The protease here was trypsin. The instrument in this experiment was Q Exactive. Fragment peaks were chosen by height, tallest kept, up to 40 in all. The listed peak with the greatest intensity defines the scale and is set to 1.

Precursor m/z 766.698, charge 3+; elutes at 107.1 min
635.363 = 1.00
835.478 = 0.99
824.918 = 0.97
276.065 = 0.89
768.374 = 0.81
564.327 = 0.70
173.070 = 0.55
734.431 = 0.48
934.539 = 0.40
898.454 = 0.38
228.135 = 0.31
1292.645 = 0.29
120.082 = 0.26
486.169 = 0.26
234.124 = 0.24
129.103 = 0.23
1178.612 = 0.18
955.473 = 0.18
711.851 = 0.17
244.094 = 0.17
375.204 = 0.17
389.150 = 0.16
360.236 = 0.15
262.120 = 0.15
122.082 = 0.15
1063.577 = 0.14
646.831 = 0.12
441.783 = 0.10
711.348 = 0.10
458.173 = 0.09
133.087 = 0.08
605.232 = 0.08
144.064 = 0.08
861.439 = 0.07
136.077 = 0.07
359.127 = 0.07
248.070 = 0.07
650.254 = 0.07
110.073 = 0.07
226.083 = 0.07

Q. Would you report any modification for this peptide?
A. Nope.

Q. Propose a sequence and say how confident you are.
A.
  DGCLNFLNENDEVTVAGFGRK - 0.99

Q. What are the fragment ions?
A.
120.082  imm. F
129.103  y1-18
226.083  NE-18 internal
228.135  LN internal
234.124  NF-28 internal
244.094  NE internal
248.070  a3
262.120  NF internal
276.065  b3
360.236  y3
375.204  LNF internal
389.150  b4
486.169  b5-17
564.327  y5
635.363  y6
646.831  y12(2+)
650.254  b6
711.348  y13(2+)
711.851  y13(2+)+i
734.431  y7
768.374  y14(2+)
824.918  y15(2+)
835.478  y8
898.454  y16(2+)
934.539  y9
955.473  y17(2+)
1063.577  y10
1178.612  y11
1292.645  y12

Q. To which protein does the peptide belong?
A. 40S ribosomal protein S23 (GSPATT00000332001, A0BBI0), residues 89 to 109 (not unique: other genes encoding it, 3).

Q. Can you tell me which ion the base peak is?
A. You are looking at y6 at m/z 635.363, which corresponds to the last 6 residues (AGFGRK), charge 1+.

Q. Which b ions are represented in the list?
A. b3, b4 and b6.